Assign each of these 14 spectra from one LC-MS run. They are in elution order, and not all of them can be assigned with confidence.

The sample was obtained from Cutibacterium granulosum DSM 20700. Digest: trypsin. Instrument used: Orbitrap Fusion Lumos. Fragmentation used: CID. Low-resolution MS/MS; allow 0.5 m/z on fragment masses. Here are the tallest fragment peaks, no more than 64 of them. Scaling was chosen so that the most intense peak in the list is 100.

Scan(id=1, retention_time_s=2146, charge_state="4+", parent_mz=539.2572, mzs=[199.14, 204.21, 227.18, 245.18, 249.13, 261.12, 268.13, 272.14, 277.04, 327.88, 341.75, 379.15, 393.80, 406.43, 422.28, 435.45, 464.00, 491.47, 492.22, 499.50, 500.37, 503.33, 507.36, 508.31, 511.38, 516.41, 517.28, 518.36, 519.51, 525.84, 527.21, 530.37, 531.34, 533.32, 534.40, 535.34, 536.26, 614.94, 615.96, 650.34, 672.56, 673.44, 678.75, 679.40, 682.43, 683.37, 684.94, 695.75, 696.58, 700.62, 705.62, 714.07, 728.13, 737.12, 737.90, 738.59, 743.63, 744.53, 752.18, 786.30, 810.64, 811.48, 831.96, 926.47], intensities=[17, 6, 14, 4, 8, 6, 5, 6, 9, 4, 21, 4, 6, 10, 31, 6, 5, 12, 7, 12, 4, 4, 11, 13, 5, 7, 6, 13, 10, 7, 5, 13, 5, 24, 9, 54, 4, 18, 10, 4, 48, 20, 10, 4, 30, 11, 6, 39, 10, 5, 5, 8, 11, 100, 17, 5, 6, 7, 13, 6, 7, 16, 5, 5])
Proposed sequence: HGVQLFEDC[+57.0215]AQAHAASIN[+0.9840]GK
Confidence: tentative, 60%
Close rivals: HGVQLFEDC[+57.0215]AQ[+0.9840]AHAASINGK [doubtful, 15%]; other [doubtful, 25%]
Precursor neutral mass: 2153.000 Da
Marked peaks, taking the likeliest candidate: 737.12 y14^2; 672.56 y13^2; 422.28 b4; 682.43 b6; 341.75 b6^2; 614.94 y12^2; 811.48 b7; 518.36 b5-NH3; 499.50 y10^2; 683.37 b6 13C; 507.36 a5; 406.43 b7^2; 678.75 b12^2; 810.64 y15^2; 204.21 y2; 926.47 b8

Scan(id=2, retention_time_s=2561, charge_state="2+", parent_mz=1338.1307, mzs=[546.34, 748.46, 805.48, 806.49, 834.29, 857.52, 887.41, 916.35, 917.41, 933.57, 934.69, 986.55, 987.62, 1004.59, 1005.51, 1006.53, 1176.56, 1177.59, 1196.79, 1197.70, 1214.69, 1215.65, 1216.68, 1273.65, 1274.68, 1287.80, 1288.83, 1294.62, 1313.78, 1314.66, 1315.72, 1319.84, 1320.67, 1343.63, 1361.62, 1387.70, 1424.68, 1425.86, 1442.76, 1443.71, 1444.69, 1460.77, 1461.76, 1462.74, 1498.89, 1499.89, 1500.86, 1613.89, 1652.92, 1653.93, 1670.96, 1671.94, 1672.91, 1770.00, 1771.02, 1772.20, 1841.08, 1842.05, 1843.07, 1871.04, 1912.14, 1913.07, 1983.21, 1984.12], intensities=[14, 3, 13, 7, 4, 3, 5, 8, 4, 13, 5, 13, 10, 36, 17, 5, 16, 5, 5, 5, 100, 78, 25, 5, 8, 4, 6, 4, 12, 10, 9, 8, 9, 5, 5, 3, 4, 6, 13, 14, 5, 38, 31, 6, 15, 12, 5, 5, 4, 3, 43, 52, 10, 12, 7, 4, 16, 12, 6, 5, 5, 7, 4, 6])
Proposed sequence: MSGGSSGGAAAAVGDGQVPIAQGSDGGGSIR at M+1
Confidence: leaning, 80%
Close rivals: MSGGSSGGAAAAVGDGQVPIAQ[+0.9840]GSDGGGSIR [doubtful, 10%]
Precursor neutral mass: 2674.247 Da (M+1 peak)
Marked peaks, taking the likeliest candidate: 1214.69 y13; 1215.65 y13 13C; 1671.94 y18 13C; 1670.96 y18; 1460.77 b18; 1004.59 y11 or b13; 1461.76 b18 13C; 1841.08 y20; 1176.56 b15; 1498.89 y16; 546.34 b7-H2O or y6; 1443.71 b18-NH3; 1442.76 b18-H2O; 805.48 y9; 986.55 b13-H2O or y11-H2O; 933.57 y10; 1770.00 y19; 1499.89 y16 13C; 1313.78 y14; 1842.05 y20 13C; 1314.66 y14 13C; 1771.02 y19 13C; 1984.12 y22 13C; 1197.70 y13-NH3; 1177.59 b15 13C; 1196.79 y13-H2O; 1444.69 b18-NH3 13C; 1613.89 y17; 934.69 y10 13C; 1361.62 b17; 1912.14 y21; 1343.63 b17-H2O; 887.41 b12-H2O; 1983.21 y22; 748.46 y8

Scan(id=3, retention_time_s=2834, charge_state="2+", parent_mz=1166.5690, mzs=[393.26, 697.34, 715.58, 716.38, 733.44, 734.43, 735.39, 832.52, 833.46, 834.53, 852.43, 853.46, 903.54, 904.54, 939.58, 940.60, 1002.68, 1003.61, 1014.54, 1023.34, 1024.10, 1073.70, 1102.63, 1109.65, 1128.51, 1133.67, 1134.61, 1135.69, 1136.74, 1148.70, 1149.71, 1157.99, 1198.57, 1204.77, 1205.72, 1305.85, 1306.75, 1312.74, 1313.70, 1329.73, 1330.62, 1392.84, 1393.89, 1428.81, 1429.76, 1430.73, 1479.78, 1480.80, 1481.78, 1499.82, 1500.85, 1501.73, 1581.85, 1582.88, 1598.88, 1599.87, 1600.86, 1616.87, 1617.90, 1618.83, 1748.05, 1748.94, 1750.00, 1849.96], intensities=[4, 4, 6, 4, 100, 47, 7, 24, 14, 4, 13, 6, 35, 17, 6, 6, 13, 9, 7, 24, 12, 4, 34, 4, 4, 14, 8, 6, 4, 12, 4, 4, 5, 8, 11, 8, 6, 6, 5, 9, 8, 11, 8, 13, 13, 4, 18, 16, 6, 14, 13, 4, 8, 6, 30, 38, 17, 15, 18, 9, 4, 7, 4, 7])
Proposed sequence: NATPVTMHSSTAMVAVPNEFAR at M+1
Confidence: fairly confident, 90%
Close rivals: NATPVTMHSSTAMVAVPN[+0.9840]EFAR [doubtful, 5%]
PTMs: none | Matched intensity: 79% | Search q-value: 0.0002 | Precursor neutral mass: 2331.123 Da (M+1 peak)
Marked peaks, taking the likeliest candidate: 733.44 y6; 734.43 y6 13C; 1599.87 y15-NH3; 903.54 y8; 1598.88 b16; 1023.34 y19^2; 832.52 y7; 1617.90 y15 13C; 1479.78 y14; 904.54 y8 13C; 1600.86 y15-NH3 13C; 1480.80 y14 13C; 1616.87 y15; 1133.67 y10; 1499.82 b15; 833.46 y7 13C; 1500.85 b15 13C; 1002.68 y9; 1429.76 b14 13C; 1428.81 b14; 852.43 b8; 1392.84 y13; 1329.73 b13; 1003.61 y9 13C; 1581.85 b16-NH3; 1330.62 b13 13C; 1204.77 y11; 1134.61 y10 13C; 1305.85 y12; 1393.89 y13 13C; 1582.88 b16-NH3 13C; 1306.75 y12 13C; 853.46 b8 13C; 1312.74 b13-NH3; 939.58 b9; 1313.70 b13-NH3 13C; 1198.57 b12; 1073.70 y20^2; 1748.05 y16; 697.34 b7-H2O; 393.26 y3

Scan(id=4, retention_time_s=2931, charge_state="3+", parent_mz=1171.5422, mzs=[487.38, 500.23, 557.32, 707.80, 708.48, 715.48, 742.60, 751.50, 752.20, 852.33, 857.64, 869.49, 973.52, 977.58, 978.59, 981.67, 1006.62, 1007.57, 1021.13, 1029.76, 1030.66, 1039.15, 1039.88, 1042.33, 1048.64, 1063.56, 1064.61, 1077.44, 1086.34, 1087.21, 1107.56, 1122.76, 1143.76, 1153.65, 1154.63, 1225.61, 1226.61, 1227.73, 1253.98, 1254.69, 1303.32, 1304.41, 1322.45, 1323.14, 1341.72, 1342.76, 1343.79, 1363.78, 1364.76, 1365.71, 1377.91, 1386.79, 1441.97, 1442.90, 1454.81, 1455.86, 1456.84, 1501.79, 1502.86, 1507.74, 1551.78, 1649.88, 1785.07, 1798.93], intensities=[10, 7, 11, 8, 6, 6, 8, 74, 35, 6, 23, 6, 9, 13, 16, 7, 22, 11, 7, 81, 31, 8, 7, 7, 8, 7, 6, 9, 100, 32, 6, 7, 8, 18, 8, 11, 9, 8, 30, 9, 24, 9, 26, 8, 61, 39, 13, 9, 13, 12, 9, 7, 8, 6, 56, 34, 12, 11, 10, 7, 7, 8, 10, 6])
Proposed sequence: AAIDELQQHGYDIPSC[+57.0215]PDSPQ[+0.9840]TDEEREIAAR
Confidence: tentative, 50%
Close rivals: AAIDELQQHGYDIPSC[+57.0215]PDSPQTDEEREIAAR at M+1 [tentative, 40%]
Precursor neutral mass: 3511.605 Da
Marked peaks, taking the likeliest candidate: 1086.34 y19^2; 1029.76 y18^2; 1341.72 b12; 1454.81 b13; 1342.76 b12 13C; 752.20 y13^2; 1455.86 b13 13C; 1253.98 y22^2; 1322.45 y23^2; 1006.62 b9; 1153.65 b21-H2O^2; 978.59 a9; 1225.61 y21^2; 1007.57 b9 13C; 487.38 y8^2; 973.52 y8; 1377.91 y24-H2O^2; 1048.64 y27^3; 1441.97 y25-H2O^2; 1386.79 y24^2; 1063.56 b10; 500.23 b5; 1551.78 b14; 981.67 y17^2; 1021.13 y18-H2O^2; 708.48 y12^2; 869.49 b8; 1798.93 b16; 715.48 y6

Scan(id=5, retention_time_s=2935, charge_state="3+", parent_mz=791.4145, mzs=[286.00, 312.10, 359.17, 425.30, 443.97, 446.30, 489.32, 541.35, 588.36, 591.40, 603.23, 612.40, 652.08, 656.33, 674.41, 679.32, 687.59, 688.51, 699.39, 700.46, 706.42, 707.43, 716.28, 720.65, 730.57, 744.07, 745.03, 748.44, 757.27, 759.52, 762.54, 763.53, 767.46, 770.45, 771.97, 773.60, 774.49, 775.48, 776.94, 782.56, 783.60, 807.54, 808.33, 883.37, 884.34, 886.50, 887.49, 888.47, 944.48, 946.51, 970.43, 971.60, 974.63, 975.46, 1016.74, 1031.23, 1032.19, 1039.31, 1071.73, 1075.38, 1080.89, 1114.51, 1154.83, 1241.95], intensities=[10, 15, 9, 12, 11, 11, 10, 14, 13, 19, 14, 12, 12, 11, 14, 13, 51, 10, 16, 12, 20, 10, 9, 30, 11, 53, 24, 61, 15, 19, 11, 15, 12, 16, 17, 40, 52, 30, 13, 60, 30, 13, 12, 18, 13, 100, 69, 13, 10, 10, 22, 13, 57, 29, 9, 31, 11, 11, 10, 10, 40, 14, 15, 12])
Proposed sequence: IVVIGTGN[+0.9840]GHSHEAIPDLDVTAR
Confidence: leaning, 70%
Close rivals: other [doubtful, 30%]
Precursor neutral mass: 2371.222 Da
Marked peaks: 886.50 y8; 887.49 y8 13C; 974.63 y19^2; 744.07 b15^2; 687.59 b14^2; 1080.89 y21^2; 1031.23 y20^2; 720.65 y21^3; 312.10 b3; 674.41 y6; 425.30 b4; 652.08 b13^2; 446.30 y4; 443.97 y8^2; 656.33 y6-H2O

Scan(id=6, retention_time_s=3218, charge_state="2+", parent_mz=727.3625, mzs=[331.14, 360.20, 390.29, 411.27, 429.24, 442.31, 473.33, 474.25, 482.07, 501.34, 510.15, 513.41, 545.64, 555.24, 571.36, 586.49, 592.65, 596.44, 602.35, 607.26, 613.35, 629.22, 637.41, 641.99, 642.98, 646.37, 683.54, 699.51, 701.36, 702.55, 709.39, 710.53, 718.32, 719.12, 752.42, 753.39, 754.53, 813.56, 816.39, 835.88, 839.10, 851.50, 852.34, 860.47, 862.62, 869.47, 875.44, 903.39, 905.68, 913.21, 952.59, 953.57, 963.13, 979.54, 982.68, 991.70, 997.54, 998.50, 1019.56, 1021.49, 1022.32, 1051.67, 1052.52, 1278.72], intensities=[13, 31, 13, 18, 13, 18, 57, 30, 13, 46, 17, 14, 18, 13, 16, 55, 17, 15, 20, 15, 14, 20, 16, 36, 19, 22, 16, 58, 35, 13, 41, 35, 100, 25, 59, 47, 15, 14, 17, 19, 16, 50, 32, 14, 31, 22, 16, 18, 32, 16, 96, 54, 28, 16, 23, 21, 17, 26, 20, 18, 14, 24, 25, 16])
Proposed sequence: GIAC[+57.0215]VTVDYDALR at M+1
Confidence: confident, 99%
PTMs: carbamidomethylation on C4 | Matched intensity: 41% | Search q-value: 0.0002 | Precursor neutral mass: 1452.710 Da (M+1 peak)
Marked peaks: 718.32 parent-H2O^2; 952.59 y8; 752.42 y6; 473.33 a5; 953.57 y8 13C; 851.50 y7; 501.34 b5; 641.99 y11^2; 701.36 b7; 852.34 y7 13C; 1051.67 y9; 602.35 b6; 816.39 b8; 637.41 y5; 1278.72 b12; 979.54 b9; 683.54 b7-H2O; 702.55 b7 13C

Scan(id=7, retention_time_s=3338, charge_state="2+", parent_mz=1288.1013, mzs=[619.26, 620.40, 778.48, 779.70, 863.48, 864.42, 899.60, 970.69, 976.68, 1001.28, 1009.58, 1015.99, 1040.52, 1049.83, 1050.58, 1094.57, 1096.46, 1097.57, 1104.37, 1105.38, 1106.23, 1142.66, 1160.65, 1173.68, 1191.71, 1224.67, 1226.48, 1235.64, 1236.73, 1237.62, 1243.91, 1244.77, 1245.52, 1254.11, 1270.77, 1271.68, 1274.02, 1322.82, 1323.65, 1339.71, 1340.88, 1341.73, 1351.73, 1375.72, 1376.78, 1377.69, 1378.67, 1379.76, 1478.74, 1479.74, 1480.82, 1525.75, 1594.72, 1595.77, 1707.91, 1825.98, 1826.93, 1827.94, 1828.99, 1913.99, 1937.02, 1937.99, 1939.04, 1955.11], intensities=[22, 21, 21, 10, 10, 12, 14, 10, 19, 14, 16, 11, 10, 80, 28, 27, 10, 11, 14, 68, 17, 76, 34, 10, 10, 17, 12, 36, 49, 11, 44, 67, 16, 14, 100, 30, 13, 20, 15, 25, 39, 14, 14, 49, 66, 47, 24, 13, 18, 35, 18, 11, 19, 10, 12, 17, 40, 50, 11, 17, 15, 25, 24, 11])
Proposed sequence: SFDQPPPVIDKDGEWSQFN[+0.9840]DPR
Confidence: tentative, 55%
Close rivals: SFDQPPPVIDKDGEWSQ[+0.9840]FNDPR [doubtful, 15%]; other [doubtful, 30%]
Precursor neutral mass: 2574.188 Da
Marked peaks, taking the likeliest candidate: 1049.83 y18^2; 1244.77 y21^2; 1236.73 y10; 1479.74 y12; 1339.71 b12; 1322.82 b12-NH3; 1594.72 y13; 1480.82 y12 13C; 1224.67 b11; 1323.65 b12-NH3 13C; 1001.28 y17^2; 1351.73 y11; 1707.91 y14; 864.42 y7; 1525.75 b14; 1237.62 y10 13C; 1595.77 y13 13C; 1096.46 b10

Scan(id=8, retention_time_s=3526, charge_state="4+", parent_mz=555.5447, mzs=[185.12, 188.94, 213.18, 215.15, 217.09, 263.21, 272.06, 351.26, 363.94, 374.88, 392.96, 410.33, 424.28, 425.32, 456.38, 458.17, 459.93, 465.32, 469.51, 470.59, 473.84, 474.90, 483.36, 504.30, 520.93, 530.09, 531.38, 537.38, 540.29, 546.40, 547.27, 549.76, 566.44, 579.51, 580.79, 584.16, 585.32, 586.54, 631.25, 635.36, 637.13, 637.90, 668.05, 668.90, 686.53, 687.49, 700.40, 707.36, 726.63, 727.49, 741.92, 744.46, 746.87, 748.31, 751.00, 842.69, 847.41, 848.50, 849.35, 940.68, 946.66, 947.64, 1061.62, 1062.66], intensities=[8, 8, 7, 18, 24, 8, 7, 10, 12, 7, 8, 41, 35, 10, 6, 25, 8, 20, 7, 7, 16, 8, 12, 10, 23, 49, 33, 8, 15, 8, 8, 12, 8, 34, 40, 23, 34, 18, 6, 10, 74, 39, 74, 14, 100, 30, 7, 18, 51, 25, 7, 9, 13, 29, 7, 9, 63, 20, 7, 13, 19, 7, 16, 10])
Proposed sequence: TDFDRLVVDVETKPSMLPR at M+1
Confidence: confident, 99%
PTMs: none | Matched intensity: 56% | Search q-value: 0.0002 | Precursor neutral mass: 2218.150 Da (M+1 peak)
Marked peaks: 686.53 y12^2; 637.13 y11^2; 668.05 y17^3; 847.41 b7; 530.09 y9^2; 580.79 b10^2 or y15^3; 424.28 b7^2; 579.51 y10^2; 531.38 b9^2; 748.31 b6; 458.17 y12^3; 217.09 b2; 520.93 y9-H2O^2; 848.50 b7 13C; 946.66 b8; 473.84 b8^2; 1061.62 b9; 1062.66 b9 13C; 635.36 b5; 188.94 a2; 947.64 b8 13C; 700.40 y6; 272.06 y2; 374.88 b6^2; 751.00 b13-H2O^2

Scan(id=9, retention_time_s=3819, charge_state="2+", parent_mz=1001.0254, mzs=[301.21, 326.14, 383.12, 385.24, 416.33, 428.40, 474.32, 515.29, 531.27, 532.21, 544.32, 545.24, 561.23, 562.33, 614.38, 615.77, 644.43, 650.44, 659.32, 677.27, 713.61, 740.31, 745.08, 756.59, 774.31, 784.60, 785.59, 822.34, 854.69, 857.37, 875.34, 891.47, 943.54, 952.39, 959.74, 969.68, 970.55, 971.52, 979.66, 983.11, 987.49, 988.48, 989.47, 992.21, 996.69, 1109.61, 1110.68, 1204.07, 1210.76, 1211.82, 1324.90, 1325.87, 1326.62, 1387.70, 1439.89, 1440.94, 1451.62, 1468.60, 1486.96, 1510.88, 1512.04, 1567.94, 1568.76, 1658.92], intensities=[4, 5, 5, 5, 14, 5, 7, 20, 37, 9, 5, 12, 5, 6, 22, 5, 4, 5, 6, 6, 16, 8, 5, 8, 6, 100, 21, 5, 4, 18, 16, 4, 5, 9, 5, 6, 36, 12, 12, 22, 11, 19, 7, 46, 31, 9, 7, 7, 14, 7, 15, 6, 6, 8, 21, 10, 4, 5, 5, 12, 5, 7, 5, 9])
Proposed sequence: QNTFAN[+0.9840]NTIPDAVVVQIR
Confidence: leaning, 80%
Close rivals: QNTFANN[+0.9840]TIPDAVVVQIR [doubtful, 15%]
Precursor neutral mass: 2000.036 Da
Marked peaks, taking the likeliest candidate: 784.60 y7; 992.21 parent-H2O^2; 996.69 y9; 614.38 y5; 785.59 y7 13C; 1439.89 y13; 515.29 y4; 988.48 b9-NH3; 875.34 b8-NH3; 713.61 y6; 1324.90 y12; 416.33 y3; 1210.76 y11; 1510.88 y14; 545.24 b5-NH3; 979.66 y9-NH3; 987.49 b9-H2O; 1440.94 y13 13C; 1109.61 y10; 1387.70 b13; 989.47 b9-NH3 13C; 1567.94 b15-H2O; 1110.68 y10 13C; 1211.82 y11 13C; 474.32 b4-NH3; 677.27 b6; 562.33 b5; 1325.87 y12 13C; 659.32 b6-H2O; 774.31 b7-NH3; 544.32 b5-H2O; 1512.04 y14 13C; 1486.96 b14; 326.14 b3-H2O

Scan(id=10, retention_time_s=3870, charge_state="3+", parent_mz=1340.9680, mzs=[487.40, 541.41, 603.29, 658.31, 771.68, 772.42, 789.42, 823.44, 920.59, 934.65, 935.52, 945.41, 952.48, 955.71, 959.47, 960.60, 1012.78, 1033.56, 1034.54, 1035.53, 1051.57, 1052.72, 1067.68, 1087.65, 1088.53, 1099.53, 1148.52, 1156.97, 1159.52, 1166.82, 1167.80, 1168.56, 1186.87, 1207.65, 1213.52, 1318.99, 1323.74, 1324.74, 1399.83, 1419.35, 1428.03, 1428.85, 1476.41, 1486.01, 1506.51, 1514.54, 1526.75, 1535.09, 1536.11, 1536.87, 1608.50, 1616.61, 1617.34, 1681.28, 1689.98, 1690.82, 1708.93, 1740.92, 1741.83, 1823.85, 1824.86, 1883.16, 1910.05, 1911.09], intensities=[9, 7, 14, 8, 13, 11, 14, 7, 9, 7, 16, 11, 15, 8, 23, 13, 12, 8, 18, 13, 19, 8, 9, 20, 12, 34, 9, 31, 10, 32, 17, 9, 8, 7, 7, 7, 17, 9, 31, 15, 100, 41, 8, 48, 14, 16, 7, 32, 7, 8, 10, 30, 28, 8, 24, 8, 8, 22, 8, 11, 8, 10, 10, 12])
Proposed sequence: ALLNETFYVDGPGESDDGDDSTWLVHVKPGSDATAVN[+0.9840]K
Confidence: leaning, 80%
Close rivals: ALLNETFYVDGPGESDDGDDSTWLVHVKPGSDATAVNK at M+1 [doubtful, 10%]
Precursor neutral mass: 4019.882 Da
Marked peaks, taking the likeliest candidate: 1428.03 y28^2; 1486.01 y29^2; 1099.53 y21^2 or b21^2; 1535.09 y30^2; 1156.97 y22^2; 1399.83 y27^2; 1616.61 y31^2; 1740.92 y33^2; 1051.57 b9; 1034.54 b9-NH3; 935.52 b8-NH3; 1419.35 y28-H2O^2; 952.48 b8; 789.42 b7; 1035.53 b9-NH3 13C; 771.68 y22^3; 1088.53 y11; 772.42 b7-NH3; 1823.85 b17; 1608.50 b30^2; 1910.05 y36-H2O^2; 1324.74 y13; 1052.72 b9 13C; 1681.28 y32-H2O^2; 1824.86 b17 13C; 1033.56 b9-H2O; 1708.93 b16; 1536.87 y15; 541.41 b5

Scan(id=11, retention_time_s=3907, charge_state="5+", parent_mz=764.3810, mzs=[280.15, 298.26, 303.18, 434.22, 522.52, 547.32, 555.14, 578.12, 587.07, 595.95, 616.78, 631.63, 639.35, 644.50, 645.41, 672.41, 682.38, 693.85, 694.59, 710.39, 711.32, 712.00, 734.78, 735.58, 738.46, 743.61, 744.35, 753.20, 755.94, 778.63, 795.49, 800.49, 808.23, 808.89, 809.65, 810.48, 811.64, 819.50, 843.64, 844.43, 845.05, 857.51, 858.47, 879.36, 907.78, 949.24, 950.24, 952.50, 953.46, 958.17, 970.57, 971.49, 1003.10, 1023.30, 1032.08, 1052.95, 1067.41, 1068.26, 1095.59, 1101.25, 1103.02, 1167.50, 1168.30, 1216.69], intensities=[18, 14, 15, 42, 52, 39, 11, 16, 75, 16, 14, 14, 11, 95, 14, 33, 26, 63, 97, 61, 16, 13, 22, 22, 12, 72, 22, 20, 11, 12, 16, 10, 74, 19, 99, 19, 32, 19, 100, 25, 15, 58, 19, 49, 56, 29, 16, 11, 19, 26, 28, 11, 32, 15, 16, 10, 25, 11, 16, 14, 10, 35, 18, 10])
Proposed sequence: N[+0.9840]GVHTLDHEWAENLPVTFAAEVVDEPGNHIPRPR
Confidence: fairly confident, 85%
Close rivals: other [doubtful, 15%]
PTMs: deamidation on N1 | Matched intensity: 47% | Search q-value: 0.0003 | Precursor neutral mass: 3816.869 Da
Marked peaks: 843.64 y15^2; 809.65 b14^2; 644.50 y11^2; 808.23 y14^2; 743.61 y13^2; 693.85 y12^2; 907.78 b16^2; 522.52 y9^2; 1167.50 b21^2; 1003.10 y18^2; 811.64 b22^3; 958.17 b17^2 or b26^3; 1067.41 b19^2; 735.58 b20^3; 595.95 b10^2; 631.63 b11^2; 1101.25 y20^2; 712.00 b19^3; 738.46 b7; 778.63 b21^3; 952.50 y17^2; 1052.95 y19^2; 1103.02 b20^2; 1216.69 b22^2

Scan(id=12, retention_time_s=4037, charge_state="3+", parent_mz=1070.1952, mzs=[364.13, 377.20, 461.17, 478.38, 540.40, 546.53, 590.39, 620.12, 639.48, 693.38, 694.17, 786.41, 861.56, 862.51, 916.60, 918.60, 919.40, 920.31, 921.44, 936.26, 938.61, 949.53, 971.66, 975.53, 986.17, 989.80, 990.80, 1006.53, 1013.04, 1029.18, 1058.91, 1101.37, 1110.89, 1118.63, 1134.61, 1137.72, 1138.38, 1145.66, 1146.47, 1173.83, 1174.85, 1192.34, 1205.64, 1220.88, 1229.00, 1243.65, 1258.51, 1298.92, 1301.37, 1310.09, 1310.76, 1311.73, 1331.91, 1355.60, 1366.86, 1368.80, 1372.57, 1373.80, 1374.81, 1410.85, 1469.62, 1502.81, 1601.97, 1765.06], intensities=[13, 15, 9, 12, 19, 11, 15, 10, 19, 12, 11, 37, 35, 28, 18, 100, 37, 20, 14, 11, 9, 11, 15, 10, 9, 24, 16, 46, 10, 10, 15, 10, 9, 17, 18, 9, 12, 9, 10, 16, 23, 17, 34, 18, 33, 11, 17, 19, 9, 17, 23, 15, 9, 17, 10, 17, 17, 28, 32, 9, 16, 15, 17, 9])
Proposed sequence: AYELLSQEC[+57.0215]DYPLHLGVTEAGPAFQGTIK at M+1
Confidence: leaning, 65%
Close rivals: AYELLSQ[+0.9840]EC[+57.0215]DYPLHLGVTEAGPAFQGTIK [doubtful, 15%]; AYELLSQEC[+57.0215]DYPLHLGVTEAGPAFQ[+0.9840]GTIK [doubtful, 5%]
Precursor neutral mass: 3207.564 Da (M+1 peak)
Marked peaks, taking the likeliest candidate: 918.60 y9; 919.40 y9 13C; 861.56 y8; 989.80 y10; 916.60 b8-H2O; 1355.60 b11-NH3; 1258.51 b23^2; 1310.09 y24^2; 1372.57 b11; 1118.63 y11; 1469.62 b12; 990.80 y10 13C; 971.66 y10-H2O; 590.39 b5; 364.13 b3; 693.38 y6; 546.53 y5; 986.17 b17-H2O^2 or y27-H2O^3; 1137.72 y21^2; 1145.66 b20^2; 1331.91 b24^2

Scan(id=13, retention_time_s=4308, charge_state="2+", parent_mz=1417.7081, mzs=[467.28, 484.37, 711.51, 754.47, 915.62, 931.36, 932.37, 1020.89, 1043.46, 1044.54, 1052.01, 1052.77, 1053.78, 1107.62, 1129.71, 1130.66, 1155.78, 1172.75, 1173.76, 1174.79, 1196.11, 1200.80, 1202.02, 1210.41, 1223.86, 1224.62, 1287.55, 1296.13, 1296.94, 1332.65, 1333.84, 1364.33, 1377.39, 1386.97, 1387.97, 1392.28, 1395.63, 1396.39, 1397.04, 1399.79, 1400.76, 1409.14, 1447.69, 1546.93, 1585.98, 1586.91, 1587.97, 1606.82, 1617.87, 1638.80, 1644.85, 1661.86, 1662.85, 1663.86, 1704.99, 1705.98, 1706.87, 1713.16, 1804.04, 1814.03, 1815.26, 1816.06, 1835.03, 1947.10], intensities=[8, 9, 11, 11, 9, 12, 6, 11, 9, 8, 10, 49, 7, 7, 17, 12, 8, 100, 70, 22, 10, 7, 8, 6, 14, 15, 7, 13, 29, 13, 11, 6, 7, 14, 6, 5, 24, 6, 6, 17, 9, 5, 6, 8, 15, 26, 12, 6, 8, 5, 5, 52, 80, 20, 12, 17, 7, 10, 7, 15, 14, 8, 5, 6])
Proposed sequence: TVQSSIDRLEAWC[+57.0215]DAFNEQVPVLR at M+1
Confidence: fairly confident, 90%
PTMs: carbamidomethylation on C13 | Matched intensity: 34% | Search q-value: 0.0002 | Precursor neutral mass: 2833.402 Da (M+1 peak)
Marked peaks: 1172.75 y10; 1173.76 y10 13C; 1661.86 b14; 1129.71 b10; 1704.99 y14; 1130.66 b10 13C; 711.51 y6; 1052.01 y17^2; 484.37 y4; 1546.93 b13; 1155.78 y10-NH3; 1200.80 b11; 1947.10 y16; 1447.69 y12; 1644.85 b14-NH3

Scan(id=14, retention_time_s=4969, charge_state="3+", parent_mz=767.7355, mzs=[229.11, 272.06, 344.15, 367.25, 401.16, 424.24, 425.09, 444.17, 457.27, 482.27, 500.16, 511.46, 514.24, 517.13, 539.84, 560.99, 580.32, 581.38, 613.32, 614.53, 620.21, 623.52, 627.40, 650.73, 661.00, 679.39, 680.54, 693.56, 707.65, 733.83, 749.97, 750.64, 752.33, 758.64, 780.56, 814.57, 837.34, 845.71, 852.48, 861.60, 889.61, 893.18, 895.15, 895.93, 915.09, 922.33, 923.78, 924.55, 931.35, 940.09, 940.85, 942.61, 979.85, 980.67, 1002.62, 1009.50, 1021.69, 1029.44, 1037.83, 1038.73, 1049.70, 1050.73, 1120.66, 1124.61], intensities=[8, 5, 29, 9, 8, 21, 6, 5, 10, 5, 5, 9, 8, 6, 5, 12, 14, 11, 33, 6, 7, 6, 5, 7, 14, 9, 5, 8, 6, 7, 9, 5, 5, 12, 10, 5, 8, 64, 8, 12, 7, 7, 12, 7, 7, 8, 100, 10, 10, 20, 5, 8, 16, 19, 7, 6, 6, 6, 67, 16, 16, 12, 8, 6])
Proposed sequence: RFSFTALVVVGDGN[+0.9840]GTVGVGYGK
Confidence: fairly confident, 95%
PTMs: deamidation on N14 | Matched intensity: 20% | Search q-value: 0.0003 | Precursor neutral mass: 2300.185 Da
Marked peaks: 424.24 y4; 1049.70 b21^2; 580.32 y6; 560.99 b10^2; 861.60 b17^2; 780.56 y8; 679.39 y7; 511.46 b9^2; 367.25 y3; 1120.66 b10; 922.33 b8; 837.34 y9; 425.09 y4 13C; 1021.69 b9; 1009.50 y11; 1124.61 y12; 680.54 y7 13C